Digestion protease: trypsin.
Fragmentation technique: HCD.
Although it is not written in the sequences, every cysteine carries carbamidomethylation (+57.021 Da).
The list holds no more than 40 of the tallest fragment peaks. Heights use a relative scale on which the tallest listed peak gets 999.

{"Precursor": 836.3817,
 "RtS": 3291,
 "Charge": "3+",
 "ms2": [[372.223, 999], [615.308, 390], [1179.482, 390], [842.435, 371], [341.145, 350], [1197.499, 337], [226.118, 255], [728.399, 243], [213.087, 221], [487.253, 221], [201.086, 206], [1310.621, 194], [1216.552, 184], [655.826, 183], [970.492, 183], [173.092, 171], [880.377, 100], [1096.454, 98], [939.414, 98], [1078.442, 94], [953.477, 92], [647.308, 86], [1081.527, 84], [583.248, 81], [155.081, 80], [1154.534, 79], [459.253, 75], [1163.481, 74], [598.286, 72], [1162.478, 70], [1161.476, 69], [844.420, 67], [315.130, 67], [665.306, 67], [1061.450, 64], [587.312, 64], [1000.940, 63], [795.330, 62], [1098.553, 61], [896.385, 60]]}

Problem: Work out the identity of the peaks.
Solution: y3 at 372.223; y4 at 487.253; y5 at 615.308; y6 at 728.399; y7 at 842.435; y8 at 970.492; y9 at 1098.553; y11 at 1310.621; y11²⁺ at 655.826; b2 at 201.086; b8 at 880.377; b10 at 1096.454; b11 at 1197.499; y5-NH3 at 598.286; y8-NH3 at 953.477; y9-NH3 at 1081.527; y11-NH3²⁺ at 647.308; b10-H2O at 1078.442; b11-H2O at 1179.482; a2 at 173.092; internal PD at 213.087; internal PQ at 226.118; internal ANE at 315.130; internal PDQ at 341.145; internal PDQQN at 583.248

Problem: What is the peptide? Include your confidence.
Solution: EAANEVEHSETPDQQNIQDPQK (confident, 99%)

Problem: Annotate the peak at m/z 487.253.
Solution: At m/z 487.253 the ion is y4, which denotes the last 4 residues (DPQK), charge 1+.